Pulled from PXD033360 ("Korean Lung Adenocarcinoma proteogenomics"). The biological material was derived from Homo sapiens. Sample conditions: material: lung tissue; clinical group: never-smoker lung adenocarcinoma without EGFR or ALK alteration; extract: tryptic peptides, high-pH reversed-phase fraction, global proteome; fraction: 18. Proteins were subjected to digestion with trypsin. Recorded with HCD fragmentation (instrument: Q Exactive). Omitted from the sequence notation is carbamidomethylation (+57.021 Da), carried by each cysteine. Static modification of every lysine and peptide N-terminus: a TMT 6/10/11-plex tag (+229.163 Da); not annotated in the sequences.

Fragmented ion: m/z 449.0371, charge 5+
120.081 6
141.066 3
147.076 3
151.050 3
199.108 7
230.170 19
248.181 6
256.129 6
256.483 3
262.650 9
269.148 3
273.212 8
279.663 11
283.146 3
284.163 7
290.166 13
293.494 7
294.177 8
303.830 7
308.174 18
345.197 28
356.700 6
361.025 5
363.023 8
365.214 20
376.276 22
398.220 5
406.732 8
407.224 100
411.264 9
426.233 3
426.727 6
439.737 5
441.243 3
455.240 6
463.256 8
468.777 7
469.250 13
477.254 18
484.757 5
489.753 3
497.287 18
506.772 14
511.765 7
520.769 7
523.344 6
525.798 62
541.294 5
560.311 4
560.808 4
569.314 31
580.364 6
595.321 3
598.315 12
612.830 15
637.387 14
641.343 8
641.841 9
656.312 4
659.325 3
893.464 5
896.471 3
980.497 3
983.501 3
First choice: DGRGPM[Oxidation]TGSSGGDR[Dimethyl]GGFK
Estimated confidence: 85%
Modifications: oxidation on M6 and dimethylation on R14
Explained intensity: 47%
Bond coverage: 15 of 17
Source protein: TATA-binding protein-associated factor 2N (TAF15, Q92804)
Position in protein: 193-210
Species: Homo sapiens
Neutral mass: 2240.149 Da
Peaks accounted for: {"525.798": "y8++", "569.314": "y9++", "345.197": "b1", "376.276": "y1", "230.170": "intact tag", "308.174": "b4++", "497.287": "y7++", "612.830": "y10++", "637.387": "y4", "598.315": "b4-NH3", "279.663": "b3++", "641.841": "y11++ M+1", "411.264": "y5++", "641.343": "y11++", "468.777": "y6++", "120.081": "imm F", "580.364": "y3", "356.700": "b5++", "523.344": "y2", "541.294": "b3-NH3", "560.808": "y9-H2O++ M+1", "560.311": "y9-H2O++"}